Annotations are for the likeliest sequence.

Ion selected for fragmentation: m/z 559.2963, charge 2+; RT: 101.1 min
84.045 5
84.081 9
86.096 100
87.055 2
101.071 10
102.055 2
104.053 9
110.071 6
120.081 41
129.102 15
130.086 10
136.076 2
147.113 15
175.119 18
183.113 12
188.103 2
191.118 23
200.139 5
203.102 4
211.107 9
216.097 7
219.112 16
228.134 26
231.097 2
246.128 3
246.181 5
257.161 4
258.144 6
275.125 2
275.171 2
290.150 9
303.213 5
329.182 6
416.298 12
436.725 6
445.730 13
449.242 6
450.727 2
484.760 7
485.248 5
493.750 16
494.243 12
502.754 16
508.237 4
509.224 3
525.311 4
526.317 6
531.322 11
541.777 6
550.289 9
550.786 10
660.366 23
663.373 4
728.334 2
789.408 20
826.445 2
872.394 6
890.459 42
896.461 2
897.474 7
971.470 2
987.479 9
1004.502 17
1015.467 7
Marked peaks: 175.119 y1 +R | 303.213 y2 +K | 416.298 y3 +I | 531.322 y4 +D | 660.366 y5 +E | 789.408 y6 +E | 890.459 y7 +T | 445.730 y7++ | 1004.502 y8 +N | 502.754 y8++ | 228.134 b2 +IN | 329.182 b3 +T | 257.161 y4-H2O++ | 436.725 y7-H2O++ | 987.479 y8-NH3 | 493.750 y8-H2O++ | 494.243 y8-NH3++ | 211.107 b2-NH3 | 200.139 a2 | 550.289 precursor-H2O++ | 550.786 precursor-NH3++ | 188.103 internal-NT-CO | 203.102 internal-TE-CO | 216.097 internal-NT | 231.097 internal-TE | 84.045 Imm-E-H2O | 84.081 Imm-K-NH3 | 86.096 Imm-L/I | 87.055 Imm-N | 102.055 Imm-E
Peptide call: INTEEDIKR
Assignment confidence: almost certain
Precursor mass error: +0.5 ppm; Matched intensity: 62%; Backbone bonds with an ion: 8 of 8; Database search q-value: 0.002; Precursor neutral mass: 1116.578 Da; Order not shown by the fragments: none

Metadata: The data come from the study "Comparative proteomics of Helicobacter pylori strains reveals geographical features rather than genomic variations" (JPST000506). Proteins were subjected to digestion with trypsin.